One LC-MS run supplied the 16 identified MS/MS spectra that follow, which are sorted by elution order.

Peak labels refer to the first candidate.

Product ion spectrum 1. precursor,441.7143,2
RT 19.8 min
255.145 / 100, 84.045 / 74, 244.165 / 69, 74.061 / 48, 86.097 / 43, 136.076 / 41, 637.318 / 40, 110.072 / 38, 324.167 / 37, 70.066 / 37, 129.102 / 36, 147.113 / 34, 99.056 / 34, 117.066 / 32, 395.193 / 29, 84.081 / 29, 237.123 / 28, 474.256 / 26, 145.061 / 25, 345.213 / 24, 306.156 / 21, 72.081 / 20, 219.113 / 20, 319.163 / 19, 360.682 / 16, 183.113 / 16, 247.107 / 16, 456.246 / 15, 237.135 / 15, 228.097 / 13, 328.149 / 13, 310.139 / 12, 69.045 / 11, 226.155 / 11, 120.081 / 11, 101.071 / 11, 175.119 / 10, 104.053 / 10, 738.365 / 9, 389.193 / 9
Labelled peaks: 147.11: y1; 244.17: y2; 345.21: y3; 474.26: y4; 637.32: y5; 319.16: y5 2+; 738.37: y6; 145.06: b2; 129.10: y1-H2O; 226.16: y2-H2O; 456.25: y4-H2O; 360.68: y6-H2O 2+; 228.10: b3-H2O; 117.07: a2; 310.14: internal ETP-H2O; 328.15: internal ETP; 70.07: P immonium; 74.06: T immonium; 84.05: E-H2O immonium; 84.08: K-NH3 immonium; 136.08: Y immonium
Call: GSTYETPK
Probability correct: 99%
Modifications: none; Molecular formula: C38H59N9O15; Calculated monoisotopic mass: 881.4131 Da; Intensity explained: 57%; Bond coverage: 6 of 7; Organism: Porites lobata

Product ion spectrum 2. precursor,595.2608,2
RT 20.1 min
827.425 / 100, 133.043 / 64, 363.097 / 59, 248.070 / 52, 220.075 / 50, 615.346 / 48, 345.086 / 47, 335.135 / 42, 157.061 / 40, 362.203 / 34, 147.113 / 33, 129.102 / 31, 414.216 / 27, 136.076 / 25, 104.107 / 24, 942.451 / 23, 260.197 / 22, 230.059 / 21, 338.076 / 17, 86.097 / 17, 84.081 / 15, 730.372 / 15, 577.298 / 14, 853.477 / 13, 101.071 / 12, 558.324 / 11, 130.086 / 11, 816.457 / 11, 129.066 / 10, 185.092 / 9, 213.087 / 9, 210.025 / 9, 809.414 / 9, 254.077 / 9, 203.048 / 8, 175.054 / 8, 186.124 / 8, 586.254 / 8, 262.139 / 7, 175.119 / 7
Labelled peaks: 147.11: y1; 362.20: y4; 558.32: y6; 615.35: y7; 730.37: y8; 827.43: y9; 414.22: y9 2+; 942.45: y10; 248.07: b2; 363.10: b3; 129.10: y1-H2O; 130.09: y1-NH3; 809.41: y9-H2O; 230.06: b2-H2O; 345.09: b3-H2O; 133.04: a1; 220.08: a2; 586.25: prec-H2O 2+; 185.09: internal DP-CO; 213.09: internal DP; 84.08: K-NH3 immonium
Call: C(+57.02)SDPDGPVGGTK
Probability correct: 99%
Modifications: carbamidomethylation on C1; Molecular formula: C47H76N14O20S; Calculated monoisotopic mass: 1188.5081 Da; Intensity explained: 69%; Bond coverage: 7 of 11; Organism: Porites lobata

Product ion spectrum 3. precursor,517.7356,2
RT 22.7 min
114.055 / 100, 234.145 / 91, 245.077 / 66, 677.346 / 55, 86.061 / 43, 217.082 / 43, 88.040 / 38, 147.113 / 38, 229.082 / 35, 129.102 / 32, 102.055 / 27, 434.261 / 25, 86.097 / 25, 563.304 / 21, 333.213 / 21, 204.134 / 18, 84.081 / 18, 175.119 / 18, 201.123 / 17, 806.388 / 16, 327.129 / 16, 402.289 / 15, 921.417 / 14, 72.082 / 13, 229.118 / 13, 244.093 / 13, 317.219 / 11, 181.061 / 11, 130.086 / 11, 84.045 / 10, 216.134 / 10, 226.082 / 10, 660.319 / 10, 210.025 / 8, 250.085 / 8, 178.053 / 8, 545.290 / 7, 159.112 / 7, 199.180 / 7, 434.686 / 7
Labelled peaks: 147.11: y1; 234.15: y2; 333.21: y3; 434.26: y4; 563.30: y5; 677.35: y6; 806.39: y7; 921.42: y8; 114.06: b1; 229.08: b2; 129.10: y1-H2O; 130.09: y1-NH3; 216.13: y2-H2O; 545.29: y5-H2O; 660.32: y6-NH3; 86.06: a1; 201.12: internal TV; 217.08: internal DE-CO; 226.08: internal EN-H2O; 244.09: internal EN; 245.08: internal DE; 72.08: V immonium; 84.05: E-H2O immonium; 84.08: K-NH3 immonium; 88.04: D immonium; 102.06: E immonium
Call: (+42.01)-ADENETVSK
Probability correct: 99%
Modifications: acetylation on the N-terminus; Molecular formula: C41H67N11O20; Calculated monoisotopic mass: 1033.4564 Da; Intensity explained: 82%; Bond coverage: 8 of 8; Organism: Porites lobata

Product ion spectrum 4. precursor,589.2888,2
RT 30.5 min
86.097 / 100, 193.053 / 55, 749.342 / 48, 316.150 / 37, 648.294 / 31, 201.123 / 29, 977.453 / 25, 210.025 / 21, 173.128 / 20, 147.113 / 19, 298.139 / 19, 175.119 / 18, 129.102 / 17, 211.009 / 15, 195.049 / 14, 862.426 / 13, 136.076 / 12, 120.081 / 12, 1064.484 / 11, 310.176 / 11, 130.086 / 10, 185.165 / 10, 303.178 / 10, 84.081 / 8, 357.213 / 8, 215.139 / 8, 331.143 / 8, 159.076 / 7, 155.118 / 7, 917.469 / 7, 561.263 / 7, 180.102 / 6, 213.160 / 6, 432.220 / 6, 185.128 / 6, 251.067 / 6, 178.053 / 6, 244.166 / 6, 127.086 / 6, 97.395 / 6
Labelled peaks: 175.12: y1; 303.18: y2; 432.22: y3; 561.26: y4; 648.29: y5; 749.34: y6; 862.43: y7; 977.45: y8; 1064.48: y9; 201.12: b2; 316.15: b3; 298.14: b3-H2O; 173.13: a2; 215.14: internal LT; 86.10: L/I immonium
Call: LSDLTSEEQR
Probability correct: 99%
Modifications: none; Molecular formula: C47H80N14O21; Calculated monoisotopic mass: 1176.5622 Da; Intensity explained: 57%; Bond coverage: 9 of 9; Organism: Porites lobata

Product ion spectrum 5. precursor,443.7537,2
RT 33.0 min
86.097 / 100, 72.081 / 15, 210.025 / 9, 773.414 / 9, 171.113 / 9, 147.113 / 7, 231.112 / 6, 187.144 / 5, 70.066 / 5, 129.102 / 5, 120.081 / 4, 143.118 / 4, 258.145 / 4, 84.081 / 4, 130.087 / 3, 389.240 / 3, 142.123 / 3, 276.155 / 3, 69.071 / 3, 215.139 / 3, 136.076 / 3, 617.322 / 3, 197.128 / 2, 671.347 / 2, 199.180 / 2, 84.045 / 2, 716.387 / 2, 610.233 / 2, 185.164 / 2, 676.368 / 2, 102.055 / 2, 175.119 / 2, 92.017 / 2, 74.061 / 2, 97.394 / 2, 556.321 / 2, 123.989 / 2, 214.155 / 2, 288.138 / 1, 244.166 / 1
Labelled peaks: 147.11: y1; 276.16: y2; 389.24: y3; 617.32: y5; 716.39: y6; 773.41: y7; 171.11: b2; 129.10: y1-H2O; 130.09: y1-NH3; 258.15: y2-H2O; 143.12: a2; 72.08: V immonium; 84.05: E-H2O immonium; 84.08: K-NH3 immonium; 86.10: L/I immonium; 102.06: E immonium
Call: IGVNNIEK
Probability correct: 99%
Modifications: none; Molecular formula: C38H67N11O13; Calculated monoisotopic mass: 885.4920 Da; Intensity explained: 72%; Bond coverage: 6 of 7; Organism: Porites lobata

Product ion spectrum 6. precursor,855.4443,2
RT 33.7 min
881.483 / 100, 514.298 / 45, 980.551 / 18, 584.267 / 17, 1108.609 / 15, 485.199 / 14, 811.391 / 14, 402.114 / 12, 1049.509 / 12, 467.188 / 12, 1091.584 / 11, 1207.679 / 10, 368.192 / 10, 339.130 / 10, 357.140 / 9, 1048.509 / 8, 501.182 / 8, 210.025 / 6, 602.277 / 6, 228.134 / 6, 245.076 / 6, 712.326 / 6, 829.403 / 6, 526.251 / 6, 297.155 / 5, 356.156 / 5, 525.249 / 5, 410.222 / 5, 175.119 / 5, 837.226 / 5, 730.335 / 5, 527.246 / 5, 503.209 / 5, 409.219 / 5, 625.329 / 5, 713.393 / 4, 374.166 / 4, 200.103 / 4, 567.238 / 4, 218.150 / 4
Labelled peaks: 218.15: y2; 514.30: y5; 713.39: y7; 881.48: y9; 980.55: y10; 1108.61: y11; 1207.68: y12; 503.21: b5; 602.28: b6; 730.34: b7; 829.40: b8; 625.33: y6-NH3; 1091.58: y11-NH3; 357.14: b4-H2O; 485.20: b5-H2O; 584.27: b6-H2O; 712.33: b7-H2O; 811.39: b8-H2O; 200.10: internal AQ; 228.13: internal QV; 297.16: internal AQP; 368.19: internal PAAQ; 374.17: internal SGTQ
Call: ESGTQVQVPAAQPAQAK
Probability correct: 90%
Modifications: none; Molecular formula: C72H120N22O26; Calculated monoisotopic mass: 1708.8744 Da; Intensity explained: 73%; Bond coverage: 7 of 16; Organism: Porites lobata

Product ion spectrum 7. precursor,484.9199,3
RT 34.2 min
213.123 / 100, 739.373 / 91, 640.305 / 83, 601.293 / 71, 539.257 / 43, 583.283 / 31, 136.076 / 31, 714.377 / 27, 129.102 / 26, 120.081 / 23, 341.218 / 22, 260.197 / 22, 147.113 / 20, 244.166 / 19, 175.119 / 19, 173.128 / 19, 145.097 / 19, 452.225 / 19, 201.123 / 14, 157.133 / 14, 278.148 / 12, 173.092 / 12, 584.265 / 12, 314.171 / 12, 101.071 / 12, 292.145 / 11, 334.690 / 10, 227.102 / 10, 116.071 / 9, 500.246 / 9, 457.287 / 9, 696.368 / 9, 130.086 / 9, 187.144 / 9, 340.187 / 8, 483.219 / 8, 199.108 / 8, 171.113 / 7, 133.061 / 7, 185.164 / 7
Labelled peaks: 175.12: y1; 452.23: y3; 539.26: y4; 640.31: y5; 739.37: y6; 500.25: b5; 601.29: b6; 714.38: b7; 483.22: b5-NH3; 583.28: b6-H2O; 584.27: b6-NH3; 292.15: b6-H2O 2+; 696.37: b7-H2O; 173.13: internal VT-CO; 201.12: internal VT; 136.08: Y immonium
Call: KGEANTIVTSYNR
Probability correct: 99%
Modifications: none; Molecular formula: C61H101N19O22; Calculated monoisotopic mass: 1451.7369 Da; Intensity explained: 55%; Bond coverage: 7 of 12; Organism: Porites lobata

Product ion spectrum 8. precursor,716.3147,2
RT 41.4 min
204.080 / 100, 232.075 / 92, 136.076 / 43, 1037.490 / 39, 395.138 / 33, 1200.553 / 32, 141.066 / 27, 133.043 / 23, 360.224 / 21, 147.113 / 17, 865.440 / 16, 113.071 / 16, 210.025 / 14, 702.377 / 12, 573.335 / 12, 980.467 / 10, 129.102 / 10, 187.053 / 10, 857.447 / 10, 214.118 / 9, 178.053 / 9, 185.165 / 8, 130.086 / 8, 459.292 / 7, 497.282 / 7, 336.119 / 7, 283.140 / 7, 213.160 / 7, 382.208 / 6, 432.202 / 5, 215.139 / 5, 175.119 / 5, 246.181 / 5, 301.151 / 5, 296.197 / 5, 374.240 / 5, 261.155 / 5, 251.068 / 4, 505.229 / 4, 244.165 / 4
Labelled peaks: 147.11: y1; 246.18: y2; 360.22: y3; 459.29: y4; 573.34: y5; 702.38: y6; 865.44: y7; 980.47: y8; 1037.49: y9; 1200.55: y10; 232.08: b2; 395.14: b3; 129.10: y1-H2O; 130.09: y1-NH3; 133.04: a1; 204.08: a2; 214.12: internal NV; 336.12: internal YGD; 136.08: Y immonium
Call: C(+57.02)AYGDYENVNVK
Probability correct: 99%
Modifications: carbamidomethylation on C1; Molecular formula: C61H90N16O22S; Calculated monoisotopic mass: 1430.6136 Da; Intensity explained: 75%; Bond coverage: 10 of 11; Organism: Porites lobata

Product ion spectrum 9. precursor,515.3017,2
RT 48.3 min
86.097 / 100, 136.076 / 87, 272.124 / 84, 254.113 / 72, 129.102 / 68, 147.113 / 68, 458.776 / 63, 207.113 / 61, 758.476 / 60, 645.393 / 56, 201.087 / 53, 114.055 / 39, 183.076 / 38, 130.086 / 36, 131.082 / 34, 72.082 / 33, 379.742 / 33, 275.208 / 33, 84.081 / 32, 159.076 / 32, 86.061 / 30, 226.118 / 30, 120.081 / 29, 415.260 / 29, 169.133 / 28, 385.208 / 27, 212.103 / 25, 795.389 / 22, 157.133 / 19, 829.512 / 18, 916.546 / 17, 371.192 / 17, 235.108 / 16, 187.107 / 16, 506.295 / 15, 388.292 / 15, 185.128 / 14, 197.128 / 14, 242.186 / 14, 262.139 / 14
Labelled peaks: 147.11: y1; 275.21: y2; 388.29: y3; 645.39: y5; 758.48: y6; 379.74: y6 2+; 829.51: y7; 415.26: y7 2+; 916.55: y8; 458.78: y8 2+; 114.06: b1; 201.09: b2; 272.12: b3; 385.21: b4; 129.10: y1-H2O; 130.09: y1-NH3; 183.08: b2-H2O; 254.11: b3-H2O; 86.06: a1; 506.30: prec-H2O 2+; 131.08: internal SA-CO; 157.13: internal AL-CO; 159.08: internal SA; 185.13: internal AL; 242.19: internal LK; 371.19: internal LEQ; 84.08: K-NH3 immonium; 86.10: L/I immonium
Call: (+42.01)-ASALEQLKK
Probability correct: 99%
Modifications: acetylation on the N-terminus; Molecular formula: C45H80N12O15; Calculated monoisotopic mass: 1028.5866 Da; Intensity explained: 75%; Bond coverage: 7 of 8; Organism: Porites lobata

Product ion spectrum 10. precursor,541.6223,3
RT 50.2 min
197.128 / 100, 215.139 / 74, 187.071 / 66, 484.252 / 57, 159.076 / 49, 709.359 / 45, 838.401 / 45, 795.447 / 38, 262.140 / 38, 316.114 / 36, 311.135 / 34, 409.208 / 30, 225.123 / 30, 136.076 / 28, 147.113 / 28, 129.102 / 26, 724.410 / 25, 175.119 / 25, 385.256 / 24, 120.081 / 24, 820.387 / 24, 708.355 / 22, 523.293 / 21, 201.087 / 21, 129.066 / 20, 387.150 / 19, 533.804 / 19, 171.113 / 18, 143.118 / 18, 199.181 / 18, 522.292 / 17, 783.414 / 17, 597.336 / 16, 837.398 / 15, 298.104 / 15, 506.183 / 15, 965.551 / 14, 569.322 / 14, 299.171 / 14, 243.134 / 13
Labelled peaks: 175.12: y1; 385.26: y3; 724.41: y6; 795.45: y7; 965.55: y9; 533.80: y10 2+; 569.32: y11 2+; 187.07: b2; 316.11: b3; 387.15: b4; 298.10: b3-H2O; 159.08: a2
Call: DAEAVATGLATTHPIR
Probability correct: 99%
Modifications: none; Molecular formula: C69H115N21O24; Calculated monoisotopic mass: 1621.8424 Da; Intensity explained: 30%; Bond coverage: 10 of 15; Organism: Porites lobata
Apparently also in the isolation window: EIEGELFDK, charge 2, m/z 540.27; its peaks: 147.11: y1; 243.13: b2; 262.14: y2; 409.21: y3; 522.29: y4; 708.36: y6; 837.40: y7

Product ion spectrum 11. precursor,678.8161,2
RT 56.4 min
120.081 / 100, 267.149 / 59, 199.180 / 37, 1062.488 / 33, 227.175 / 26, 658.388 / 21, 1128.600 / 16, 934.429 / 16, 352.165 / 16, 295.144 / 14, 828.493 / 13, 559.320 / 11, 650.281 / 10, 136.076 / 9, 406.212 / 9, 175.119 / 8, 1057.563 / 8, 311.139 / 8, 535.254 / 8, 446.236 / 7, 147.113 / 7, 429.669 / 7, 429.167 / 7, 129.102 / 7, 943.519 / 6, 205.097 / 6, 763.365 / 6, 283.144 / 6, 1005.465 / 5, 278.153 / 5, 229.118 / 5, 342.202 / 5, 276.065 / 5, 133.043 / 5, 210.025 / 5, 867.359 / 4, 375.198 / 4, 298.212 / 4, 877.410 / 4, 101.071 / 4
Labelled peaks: 147.11: y1; 278.15: y2; 406.21: y4; 535.25: y5; 650.28: y6; 763.37: y7; 877.41: y8; 934.43: y9; 1005.47: y10; 1062.49: y11; 295.14: b2; 352.17: b3; 129.10: y1-H2O; 267.15: a2; 205.10: internal FG; 229.12: internal LD; 120.08: F immonium
Call: FFGAGNLDEGAMK
Probability correct: 99%
Modifications: none; Molecular formula: C60H89N15O19S; Calculated monoisotopic mass: 1355.6180 Da; Intensity explained: 58%; Bond coverage: 10 of 12; Organism: Porites lobata

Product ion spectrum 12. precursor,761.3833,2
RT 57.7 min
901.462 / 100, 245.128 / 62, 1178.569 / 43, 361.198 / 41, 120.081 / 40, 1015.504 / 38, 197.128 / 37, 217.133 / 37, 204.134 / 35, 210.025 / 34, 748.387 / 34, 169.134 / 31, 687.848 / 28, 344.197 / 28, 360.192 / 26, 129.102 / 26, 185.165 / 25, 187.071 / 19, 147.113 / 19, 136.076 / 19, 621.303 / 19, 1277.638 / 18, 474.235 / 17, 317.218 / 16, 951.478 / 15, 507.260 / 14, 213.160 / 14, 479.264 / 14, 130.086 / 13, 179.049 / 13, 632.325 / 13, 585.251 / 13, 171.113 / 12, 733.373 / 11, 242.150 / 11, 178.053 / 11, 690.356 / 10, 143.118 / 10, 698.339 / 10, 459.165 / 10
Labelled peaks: 147.11: y1; 204.13: y2; 317.22: y3; 632.33: y6; 733.37: y7; 901.46: y9; 1015.50: y10; 1178.57: y11; 1277.64: y12; 687.85: y13 2+; 245.13: b2; 344.20: b3; 507.26: b4; 621.30: b5; 129.10: y1-H2O; 130.09: y1-NH3; 217.13: a2; 479.26: a4; 143.12: internal IG-CO; 169.13: internal PV-CO; 171.11: internal IG; 187.07: internal GE; 197.13: internal PV; 360.19: internal PVY; 474.24: internal PVYN; 585.25: internal PATGEE; 120.08: F immonium; 136.08: Y immonium
Call: FPVYNPATGEEIGK
Probability correct: 99%
Modifications: none; Molecular formula: C70H104N16O22; Calculated monoisotopic mass: 1520.7511 Da; Intensity explained: 77%; Bond coverage: 10 of 13; Organism: Porites lobata

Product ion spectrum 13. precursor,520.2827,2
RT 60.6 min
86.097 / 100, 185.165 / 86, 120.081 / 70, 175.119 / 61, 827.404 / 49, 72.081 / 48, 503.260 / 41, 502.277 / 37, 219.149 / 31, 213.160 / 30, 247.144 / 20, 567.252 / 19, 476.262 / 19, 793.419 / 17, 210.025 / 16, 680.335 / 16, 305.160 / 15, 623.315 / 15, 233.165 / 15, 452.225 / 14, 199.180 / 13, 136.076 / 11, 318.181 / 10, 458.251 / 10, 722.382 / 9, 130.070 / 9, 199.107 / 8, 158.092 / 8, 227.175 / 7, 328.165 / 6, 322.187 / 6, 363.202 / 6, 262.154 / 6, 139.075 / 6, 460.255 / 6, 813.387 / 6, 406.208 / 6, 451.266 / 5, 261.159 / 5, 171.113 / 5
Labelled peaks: 175.12: y1; 452.23: y3; 567.25: y4; 680.34: y5; 827.40: y6; 213.16: b2; 158.09: y1-NH3; 185.17: a2; 219.15: internal VF-CO; 233.17: internal FL-CO; 247.14: internal VF; 261.16: internal FL; 72.08: V immonium; 86.10: L/I immonium; 120.08: F immonium; 136.08: Y immonium
Call: LVFLDNYR
Probability correct: 99%
Modifications: none; Molecular formula: C49H74N12O13; Calculated monoisotopic mass: 1038.5498 Da; Intensity explained: 67%; Bond coverage: 5 of 7; Organism: Porites lobata

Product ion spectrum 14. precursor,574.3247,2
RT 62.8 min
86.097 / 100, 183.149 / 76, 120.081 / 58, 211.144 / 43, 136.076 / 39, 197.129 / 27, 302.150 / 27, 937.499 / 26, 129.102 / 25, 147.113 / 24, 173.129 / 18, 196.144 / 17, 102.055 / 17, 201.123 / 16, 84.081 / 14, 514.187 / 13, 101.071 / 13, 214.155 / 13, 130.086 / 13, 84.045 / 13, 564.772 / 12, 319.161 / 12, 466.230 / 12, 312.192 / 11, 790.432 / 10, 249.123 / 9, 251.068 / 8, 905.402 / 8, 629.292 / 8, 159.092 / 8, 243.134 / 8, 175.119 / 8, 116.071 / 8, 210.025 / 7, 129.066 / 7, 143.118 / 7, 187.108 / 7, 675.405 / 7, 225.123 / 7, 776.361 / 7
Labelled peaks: 147.11: y1; 675.41: y6; 790.43: y7; 937.50: y8; 211.14: b2; 129.10: y1-H2O; 130.09: y1-NH3; 183.15: a2; 84.08: K-NH3 immonium; 86.10: L/I immonium; 120.08: F immonium
Call: PLFDLTTNVK
Probability correct: 90%
Modifications: none; Molecular formula: C53H86N12O16; Calculated monoisotopic mass: 1146.6285 Da; Intensity explained: 52%; Bond coverage: 4 of 9; Organism: Porites lobata

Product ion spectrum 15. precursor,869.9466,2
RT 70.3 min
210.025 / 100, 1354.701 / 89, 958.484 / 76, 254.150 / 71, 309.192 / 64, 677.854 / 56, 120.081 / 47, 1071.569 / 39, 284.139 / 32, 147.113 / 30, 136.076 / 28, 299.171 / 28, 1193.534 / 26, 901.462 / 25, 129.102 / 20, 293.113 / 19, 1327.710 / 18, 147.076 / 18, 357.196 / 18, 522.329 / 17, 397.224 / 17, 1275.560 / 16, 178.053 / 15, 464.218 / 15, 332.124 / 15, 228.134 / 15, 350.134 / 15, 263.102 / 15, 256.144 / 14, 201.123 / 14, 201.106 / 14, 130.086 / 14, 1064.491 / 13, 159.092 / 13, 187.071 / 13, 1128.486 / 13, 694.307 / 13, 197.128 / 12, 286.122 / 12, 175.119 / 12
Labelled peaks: 147.11: y1; 901.46: y8; 958.48: y9; 1071.57: y10; 1354.70: y12; 677.85: y12 2+; 254.15: b3; 130.09: y1-NH3; 129.10: a2; 286.12: internal GPM; 397.22: internal PWL; 159.09: W immonium
Call: VGPMPWLGPQTEDAIK
Probability correct: 90%
Modifications: none; Molecular formula: C79H123N19O23S; Calculated monoisotopic mass: 1737.8760 Da; Intensity explained: 42%; Bond coverage: 6 of 15; Organism: Porites lobata

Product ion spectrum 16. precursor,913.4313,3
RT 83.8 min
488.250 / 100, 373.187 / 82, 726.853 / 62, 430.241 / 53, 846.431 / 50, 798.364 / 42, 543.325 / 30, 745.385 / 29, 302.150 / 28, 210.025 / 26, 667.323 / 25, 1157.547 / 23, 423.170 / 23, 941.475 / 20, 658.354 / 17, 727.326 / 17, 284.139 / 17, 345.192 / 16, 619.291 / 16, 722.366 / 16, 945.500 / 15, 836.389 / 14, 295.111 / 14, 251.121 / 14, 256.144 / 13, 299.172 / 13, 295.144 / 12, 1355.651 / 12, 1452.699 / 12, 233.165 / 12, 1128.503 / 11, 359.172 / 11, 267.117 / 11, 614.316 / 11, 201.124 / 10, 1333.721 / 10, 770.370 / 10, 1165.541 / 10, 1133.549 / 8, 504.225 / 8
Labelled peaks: 430.24: y4; 543.33: y5; 658.35: y6; 745.39: y7; 846.43: y8; 945.50: y9; 299.17: b3; 614.32: b6
Call: NALSEVLEQYGSDEEEVTSDLPASR
Probability correct: 90%
Modifications: none; Molecular formula: C114H180N30O48; Calculated monoisotopic mass: 2737.2566 Da; Intensity explained: 24%; Bond coverage: 8 of 24; Organism: Porites lobata

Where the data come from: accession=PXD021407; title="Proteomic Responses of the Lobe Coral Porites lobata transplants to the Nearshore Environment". The biological material was derived from Porites lobata. The sample: material: coral fragment; extract: host S9 post-mitochondrial protein fraction, tryptic digest. Protein cleavage by trypsin. Fragmentation: HCD; instrument: Q Exactive.